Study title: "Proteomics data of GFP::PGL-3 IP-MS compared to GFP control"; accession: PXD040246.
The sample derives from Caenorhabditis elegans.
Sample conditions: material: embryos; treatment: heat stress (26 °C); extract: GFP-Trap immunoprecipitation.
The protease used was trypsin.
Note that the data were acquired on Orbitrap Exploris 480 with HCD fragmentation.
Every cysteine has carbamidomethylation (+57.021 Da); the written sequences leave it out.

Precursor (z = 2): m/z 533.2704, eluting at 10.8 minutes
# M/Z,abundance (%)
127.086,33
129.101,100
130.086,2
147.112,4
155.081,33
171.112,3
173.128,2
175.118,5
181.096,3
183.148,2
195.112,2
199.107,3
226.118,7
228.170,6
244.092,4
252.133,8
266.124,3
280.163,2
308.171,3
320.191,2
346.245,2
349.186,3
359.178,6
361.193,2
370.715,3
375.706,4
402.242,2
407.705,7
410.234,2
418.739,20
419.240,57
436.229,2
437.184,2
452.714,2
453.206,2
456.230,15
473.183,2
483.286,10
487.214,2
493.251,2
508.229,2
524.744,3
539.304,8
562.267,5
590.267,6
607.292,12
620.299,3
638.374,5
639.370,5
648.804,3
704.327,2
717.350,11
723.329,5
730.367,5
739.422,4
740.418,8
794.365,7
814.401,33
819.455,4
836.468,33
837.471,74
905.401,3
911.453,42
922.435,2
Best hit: GPPPPPSSSSR
Est. probability: 99%
Elemental formula: C45H72N14O16
Monoisotopic mass: 1064.5251 Da
Backbone bonds with an ion: 6 of 10
Explained peaks: a2 at 127.086, b2 at 155.081, y1 at 175.118, b3 at 252.133, b4 at 349.186, y7 2+ at 359.178, y8 2+ at 407.705, y9 2+ at 456.230, y6 at 620.299, b8 at 717.350, y8 at 814.401, y9 at 911.453